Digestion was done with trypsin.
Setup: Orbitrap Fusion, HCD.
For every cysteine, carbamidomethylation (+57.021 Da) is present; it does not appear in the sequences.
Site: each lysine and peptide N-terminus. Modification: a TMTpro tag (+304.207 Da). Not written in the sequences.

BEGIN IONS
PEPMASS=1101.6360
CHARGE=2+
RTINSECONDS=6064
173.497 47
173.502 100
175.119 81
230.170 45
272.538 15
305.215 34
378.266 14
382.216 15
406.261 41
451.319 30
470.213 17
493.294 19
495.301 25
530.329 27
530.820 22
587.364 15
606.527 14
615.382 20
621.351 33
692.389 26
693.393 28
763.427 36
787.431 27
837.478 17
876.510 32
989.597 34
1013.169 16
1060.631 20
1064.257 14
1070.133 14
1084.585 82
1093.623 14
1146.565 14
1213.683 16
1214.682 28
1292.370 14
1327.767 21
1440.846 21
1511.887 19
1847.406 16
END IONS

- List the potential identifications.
  TSQAALLALLEQELIER
Match probability: 0.99

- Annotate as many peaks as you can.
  {"y1": 175.119, "b1": 406.261, "b5": 763.427, "cleaved tag": 305.215, "b7": 989.597, "b3": 621.351, "b6": 876.510, "y4": 530.329, "y6": 787.431, "b4": 692.389, "b8": 1060.631, "b2": 493.294, "y10": 1213.683, "a1": 378.266}

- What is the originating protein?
  Serine/threonine-protein phosphatase 4 regulatory subunit 1 (Ppp4r1, Q8VI02), residues 150 to 166.

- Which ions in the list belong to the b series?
  b1, b2, b3, b4, b5, b6, b7 and b8.

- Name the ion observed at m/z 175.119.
  What appears at m/z 175.119 is y1, namely the last residue (R), charge 1+.

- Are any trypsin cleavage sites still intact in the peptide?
  Zero missed sites.